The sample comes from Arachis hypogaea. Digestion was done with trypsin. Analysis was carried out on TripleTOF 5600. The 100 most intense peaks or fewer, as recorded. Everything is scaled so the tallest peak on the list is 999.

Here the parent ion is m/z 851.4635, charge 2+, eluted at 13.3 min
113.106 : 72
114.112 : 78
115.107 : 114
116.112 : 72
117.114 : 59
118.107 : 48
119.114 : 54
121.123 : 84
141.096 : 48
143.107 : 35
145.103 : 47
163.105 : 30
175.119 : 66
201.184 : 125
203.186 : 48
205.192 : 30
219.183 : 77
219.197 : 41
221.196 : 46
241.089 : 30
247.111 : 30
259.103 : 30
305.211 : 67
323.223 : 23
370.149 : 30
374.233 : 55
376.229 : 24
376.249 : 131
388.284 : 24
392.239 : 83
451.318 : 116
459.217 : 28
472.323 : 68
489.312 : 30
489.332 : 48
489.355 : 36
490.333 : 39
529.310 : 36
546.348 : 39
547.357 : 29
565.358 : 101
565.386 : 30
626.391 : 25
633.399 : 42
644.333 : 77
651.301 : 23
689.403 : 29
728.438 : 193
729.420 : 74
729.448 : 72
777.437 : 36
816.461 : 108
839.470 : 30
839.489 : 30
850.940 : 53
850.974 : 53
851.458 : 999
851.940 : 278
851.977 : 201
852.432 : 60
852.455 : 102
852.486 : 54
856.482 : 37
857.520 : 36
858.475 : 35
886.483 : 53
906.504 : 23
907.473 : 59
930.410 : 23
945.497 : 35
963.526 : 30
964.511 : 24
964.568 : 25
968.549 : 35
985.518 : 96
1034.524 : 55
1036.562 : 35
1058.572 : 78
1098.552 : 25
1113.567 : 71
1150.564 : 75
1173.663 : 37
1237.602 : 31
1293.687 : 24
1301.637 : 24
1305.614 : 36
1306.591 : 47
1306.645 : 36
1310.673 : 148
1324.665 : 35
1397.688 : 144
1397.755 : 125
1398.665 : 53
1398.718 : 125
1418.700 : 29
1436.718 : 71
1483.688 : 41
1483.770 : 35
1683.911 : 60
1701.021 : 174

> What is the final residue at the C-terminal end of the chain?
Arginine, written R.

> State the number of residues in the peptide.
Residue count: 12.

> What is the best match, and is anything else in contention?
(+304.21)-SHDLESQEALLR, probability 0.99

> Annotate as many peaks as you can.
113.106 tag reporter; 114.112 tag reporter; 115.107 tag reporter; 116.112 tag reporter; 117.114 tag reporter; 118.107 tag reporter; 119.114 tag reporter; 175.119 y1; 305.211 tag ion; 392.239 b1; 472.323 y4; 529.310 b2; 644.333 b3; 729.420 y6; 816.461 y7; 851.458 precursor^2; 945.497 y8; 1058.572 y9; 1301.637 b9; 1310.673 y11; 1397.688 b10-17

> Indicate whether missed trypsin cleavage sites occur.
None.

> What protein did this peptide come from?
Nuclear matrix constituent protein 1-like protein (Ahy_Scaffold8g108475, A0A444WP11), residues 201 to 212; it is shared, with other genes numbering 2.

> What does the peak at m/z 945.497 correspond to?
m/z 945.497, ion y8, the last 8 residues (ESQEALLR), charge 1+.

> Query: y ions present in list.
y1, y4, y6, y7, y8, y9 and y11.